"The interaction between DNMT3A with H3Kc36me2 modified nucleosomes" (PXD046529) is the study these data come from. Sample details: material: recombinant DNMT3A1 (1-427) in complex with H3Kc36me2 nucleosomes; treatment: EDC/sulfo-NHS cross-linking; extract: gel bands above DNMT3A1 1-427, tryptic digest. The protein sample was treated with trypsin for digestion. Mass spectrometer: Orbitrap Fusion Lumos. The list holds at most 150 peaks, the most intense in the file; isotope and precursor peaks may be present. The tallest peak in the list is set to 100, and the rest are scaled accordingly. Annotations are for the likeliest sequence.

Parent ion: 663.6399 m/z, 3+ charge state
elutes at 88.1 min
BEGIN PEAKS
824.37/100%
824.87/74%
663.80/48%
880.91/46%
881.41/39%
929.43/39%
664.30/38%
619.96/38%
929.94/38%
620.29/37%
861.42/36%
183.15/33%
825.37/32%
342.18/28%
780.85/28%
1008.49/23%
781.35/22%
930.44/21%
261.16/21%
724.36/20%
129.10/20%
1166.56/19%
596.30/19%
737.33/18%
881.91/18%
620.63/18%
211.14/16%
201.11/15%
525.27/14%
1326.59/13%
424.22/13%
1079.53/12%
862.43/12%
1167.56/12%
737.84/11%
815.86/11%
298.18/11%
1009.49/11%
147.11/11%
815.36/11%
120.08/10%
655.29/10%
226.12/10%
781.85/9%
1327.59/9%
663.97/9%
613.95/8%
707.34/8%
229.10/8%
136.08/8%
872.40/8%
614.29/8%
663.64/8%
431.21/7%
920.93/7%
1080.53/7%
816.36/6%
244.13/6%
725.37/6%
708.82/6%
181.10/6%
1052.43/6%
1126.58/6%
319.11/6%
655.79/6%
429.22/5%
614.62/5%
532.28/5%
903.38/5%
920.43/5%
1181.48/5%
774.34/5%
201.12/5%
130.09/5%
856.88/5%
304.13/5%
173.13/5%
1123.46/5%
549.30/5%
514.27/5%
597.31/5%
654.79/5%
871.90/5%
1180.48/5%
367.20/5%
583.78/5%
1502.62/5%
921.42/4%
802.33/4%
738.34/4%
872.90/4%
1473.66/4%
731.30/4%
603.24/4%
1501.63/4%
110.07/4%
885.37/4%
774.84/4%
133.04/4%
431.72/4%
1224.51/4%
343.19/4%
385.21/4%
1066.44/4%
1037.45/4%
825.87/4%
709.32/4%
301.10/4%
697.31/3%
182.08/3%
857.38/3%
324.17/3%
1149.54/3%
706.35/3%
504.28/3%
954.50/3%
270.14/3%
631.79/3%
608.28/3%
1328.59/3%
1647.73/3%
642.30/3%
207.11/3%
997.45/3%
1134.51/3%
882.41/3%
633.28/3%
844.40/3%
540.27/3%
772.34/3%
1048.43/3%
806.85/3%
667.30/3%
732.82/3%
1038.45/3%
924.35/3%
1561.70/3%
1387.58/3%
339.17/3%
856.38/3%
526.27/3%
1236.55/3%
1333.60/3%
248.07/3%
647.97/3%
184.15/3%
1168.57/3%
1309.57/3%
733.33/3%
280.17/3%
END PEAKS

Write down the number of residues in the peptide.
Residue count: 17.

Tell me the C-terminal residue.
It is lysine (K).

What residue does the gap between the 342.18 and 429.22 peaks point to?
Gap 87.04: serine (S), residue mass 87.03.

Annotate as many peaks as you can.
immonium H at 110.07 | immonium F at 120.08 | y(1)-H2O at 129.10 | y(1)-NH3 at 130.09 | immonium C(cam) at 133.04 | immonium Y at 136.08 | y(1) at 147.11 | internal-LS-CO at 173.13 | internal-PL-CO at 183.15 | internal-PL-CO M+1 at 184.15 | a(2) at 201.11 | internal-LS at 201.12 | internal-PL at 211.14 | b(2) at 229.10 | y(2)-NH3 at 244.13 | internal-C[+57.0215]S at 248.07 | y(2) at 261.16 | internal-PLS-H2O at 280.17 | internal-PLS at 298.18 | internal-C[+57.0215]SA-H2O at 301.10 | internal-C[+57.0215]SA at 319.11 | b(3)-H2O at 324.17 | b(3) at 342.18 | b(3) M+1 at 343.19 | internal-PLSS at 385.21 | y(3) at 424.22 | b(4) at 429.22 | y(7)++ at 431.21 | y(7)++ M+1 at 431.72 | y(4) at 525.27 | y(4) M+1 at 526.27 | internal-PLSSF at 532.28 | y(9)++ at 540.27 | y(10)++ at 583.78 | y(5) at 596.30 | y(5) M+1 at 597.31 | y(16)+++ at 619.96 | y(16)+++ M+1 at 620.29 | y(16)+++ M+2 at 620.63 | b(11)++ at 633.28 | y(11)-H2O++ at 654.79 | y(11)-NH3++ at 655.29 | y(11)-NH3++ M+1 at 655.79 | prec+++ at 663.64 | prec+++ M+1 at 663.97 | b(12)++ at 697.31 | y(6)-H2O at 706.35 | y(6)-NH3 at 707.34 | y(6) at 724.36 | y(6) M+1 at 725.37 | b(13)++ at 732.82 | b(13)++ M+1 at 733.33 | y(12)++ at 737.33 | y(12)++ M+1 at 737.84 | y(12)++ M+2 at 738.34 | y(13)-NH3++ at 772.34 | b(14)-H2O++ at 774.34 | b(14)-H2O++ M+1 at 774.84 | y(13)++ at 780.85 | y(13)++ M+1 at 781.35 | y(13)++ M+2 at 781.85 | y(14)-H2O++ at 815.36 | y(14)-H2O++ M+1 at 815.86 | y(14)-H2O++ M+2 at 816.36 | y(14)++ at 824.37 | y(14)++ M+1 at 824.87 | y(14)++ M+2 at 825.37 | y(14)++ M+3 at 825.87 | y(7)-NH3 at 844.40 | y(7) at 861.42 | y(7) M+1 at 862.43 | y(15)-H2O++ at 871.90 | y(15)-NH3++ at 872.40 | y(15)-NH3++ M+1 at 872.90 | y(15)++ at 880.91 | y(15)++ M+1 at 881.41 | y(15)++ M+2 at 881.91 | y(15)++ M+3 at 882.41 | y(16)-H2O++ at 920.43 | y(16)-NH3++ at 920.93 | y(16)-NH3++ M+1 at 921.42 | y(16)++ at 929.43 | y(16)++ M+1 at 929.94 | y(16)++ M+2 at 930.44 | y(8) at 1008.49 | y(8) M+1 at 1009.49 | y(9) at 1079.53 | y(9) M+1 at 1080.53 | y(10)-NH3 at 1149.54 | y(10) at 1166.56 | y(10) M+1 at 1167.56 | y(10) M+2 at 1168.57 | y(11)-NH3 at 1309.57 | y(11) at 1326.59 | y(11) M+1 at 1327.59 | y(11) M+2 at 1328.59 | y(12) at 1473.66 | y(14) at 1647.73

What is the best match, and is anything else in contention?
MPLSSFC[+57.0215]SAFHQATYNK (0.99)